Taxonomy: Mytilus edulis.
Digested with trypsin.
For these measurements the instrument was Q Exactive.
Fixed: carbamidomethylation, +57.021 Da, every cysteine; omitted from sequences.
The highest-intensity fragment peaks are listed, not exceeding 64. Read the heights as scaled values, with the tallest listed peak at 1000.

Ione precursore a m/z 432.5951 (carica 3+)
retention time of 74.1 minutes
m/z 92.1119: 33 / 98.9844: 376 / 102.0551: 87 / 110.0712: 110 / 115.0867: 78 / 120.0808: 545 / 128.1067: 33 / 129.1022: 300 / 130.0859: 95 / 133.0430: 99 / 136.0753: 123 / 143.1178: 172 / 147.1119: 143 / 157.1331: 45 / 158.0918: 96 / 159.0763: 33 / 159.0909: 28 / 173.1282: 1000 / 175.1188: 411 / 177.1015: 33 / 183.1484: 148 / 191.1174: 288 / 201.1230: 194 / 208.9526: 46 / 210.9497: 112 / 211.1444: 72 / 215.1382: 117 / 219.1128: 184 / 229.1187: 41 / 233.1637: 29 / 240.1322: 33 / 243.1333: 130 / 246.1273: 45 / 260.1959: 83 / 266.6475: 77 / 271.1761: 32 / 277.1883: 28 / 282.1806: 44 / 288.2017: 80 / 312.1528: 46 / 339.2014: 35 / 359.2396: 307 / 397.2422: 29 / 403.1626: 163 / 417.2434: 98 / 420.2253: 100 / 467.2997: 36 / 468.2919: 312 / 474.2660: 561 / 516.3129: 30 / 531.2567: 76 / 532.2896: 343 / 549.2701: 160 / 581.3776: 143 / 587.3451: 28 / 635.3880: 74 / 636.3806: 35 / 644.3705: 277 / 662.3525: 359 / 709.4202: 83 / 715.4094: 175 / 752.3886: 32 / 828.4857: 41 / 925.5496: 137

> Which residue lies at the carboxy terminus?
The residue is arginine (R).

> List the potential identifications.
{"LEKPLAGIDALR": "99%"}

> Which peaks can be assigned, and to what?
mz,ion
102.0551,imm E
158.0918,y1-NH3
175.1188,y1
215.1382,a2
243.1333,b2
271.1761,y2-NH3
282.1806,b5-H2O 2+
288.2017,y2
339.2014,internal PLAG
359.2396,y3
474.2660,y4
587.3451,y5
644.3705,y6
709.4202,b7
715.4094,y7
828.4857,y8
925.5496,y9

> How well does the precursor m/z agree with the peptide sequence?
By calculation the m/z is 432.5942, which means an error of +2.0 ppm.

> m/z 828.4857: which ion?
Ion y8 is the peak at m/z 828.4857: the last 8 residues (LAGIDALR), charge 1+.

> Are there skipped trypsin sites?
Zero missed sites.